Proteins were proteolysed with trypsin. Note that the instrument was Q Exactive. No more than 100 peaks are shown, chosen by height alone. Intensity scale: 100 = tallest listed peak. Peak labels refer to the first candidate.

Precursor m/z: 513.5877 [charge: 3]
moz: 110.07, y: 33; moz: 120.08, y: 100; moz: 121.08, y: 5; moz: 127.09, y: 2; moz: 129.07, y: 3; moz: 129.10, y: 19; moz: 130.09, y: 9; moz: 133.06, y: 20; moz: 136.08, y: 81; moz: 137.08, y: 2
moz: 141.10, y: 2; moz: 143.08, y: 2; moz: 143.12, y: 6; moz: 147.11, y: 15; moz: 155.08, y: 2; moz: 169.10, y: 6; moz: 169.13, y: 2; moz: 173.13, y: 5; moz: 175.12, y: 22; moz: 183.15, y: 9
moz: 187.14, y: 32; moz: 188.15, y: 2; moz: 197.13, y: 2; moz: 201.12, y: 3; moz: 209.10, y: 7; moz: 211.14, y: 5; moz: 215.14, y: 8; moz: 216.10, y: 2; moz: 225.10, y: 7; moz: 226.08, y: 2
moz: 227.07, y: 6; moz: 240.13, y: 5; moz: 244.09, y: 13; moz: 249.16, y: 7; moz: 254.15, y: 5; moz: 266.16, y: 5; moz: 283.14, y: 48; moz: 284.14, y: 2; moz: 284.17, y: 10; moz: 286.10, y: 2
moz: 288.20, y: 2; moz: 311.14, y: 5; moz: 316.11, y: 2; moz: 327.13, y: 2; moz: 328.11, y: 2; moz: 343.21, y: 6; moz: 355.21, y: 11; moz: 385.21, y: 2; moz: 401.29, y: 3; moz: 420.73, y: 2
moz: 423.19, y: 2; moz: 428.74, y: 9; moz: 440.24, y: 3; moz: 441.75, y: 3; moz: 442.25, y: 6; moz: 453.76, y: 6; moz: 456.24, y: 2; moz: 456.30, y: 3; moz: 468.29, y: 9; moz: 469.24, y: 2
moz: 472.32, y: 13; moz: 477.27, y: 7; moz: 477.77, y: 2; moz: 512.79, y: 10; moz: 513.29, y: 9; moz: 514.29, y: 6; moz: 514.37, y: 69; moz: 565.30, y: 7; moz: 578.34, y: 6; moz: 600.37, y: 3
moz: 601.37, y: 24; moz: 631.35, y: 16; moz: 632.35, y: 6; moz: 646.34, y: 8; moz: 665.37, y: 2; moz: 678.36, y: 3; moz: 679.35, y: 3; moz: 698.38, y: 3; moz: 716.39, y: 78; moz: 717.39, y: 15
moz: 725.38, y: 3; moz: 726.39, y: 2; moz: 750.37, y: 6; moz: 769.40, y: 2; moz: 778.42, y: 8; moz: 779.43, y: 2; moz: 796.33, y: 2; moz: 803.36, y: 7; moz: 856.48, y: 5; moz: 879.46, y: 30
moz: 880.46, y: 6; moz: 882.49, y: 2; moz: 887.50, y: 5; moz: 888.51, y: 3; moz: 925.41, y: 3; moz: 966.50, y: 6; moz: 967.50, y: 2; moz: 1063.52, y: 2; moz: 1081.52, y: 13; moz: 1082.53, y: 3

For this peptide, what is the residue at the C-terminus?
Lysine, K.

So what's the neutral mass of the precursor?
Computed: 1537.741 Da. Method: (m/z − 1.00728) × 3.

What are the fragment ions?
imm H 110.07
imm F 120.08
imm F iso1 121.08
y1-18 129.10
y1-17 130.09
imm Y 136.08
imm Y iso1 137.08
y1 147.11
int. TI-28 187.14
int. TI-28 iso1 188.15
int. TI-18 197.13
int. AH 209.10
int. TI 215.14
a2 216.10
b2-18 226.08
b2-17 227.07
b2 244.09
y2-18 266.16
int. FY-28 283.14
int. FY-28 iso1 284.14
y2 284.17
int. FY 311.14
b3-18 327.13
b3-17 328.11
y3 355.21
y7^2+ 440.24
y4 468.29
y5 631.35
y6 778.42
y6 iso1 779.43
y8 966.50
y8 iso1 967.50
y9-18 1063.52
y9 1081.52
y9 iso1 1082.53

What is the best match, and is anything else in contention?
1. DQTIDSTFYLAHK	99%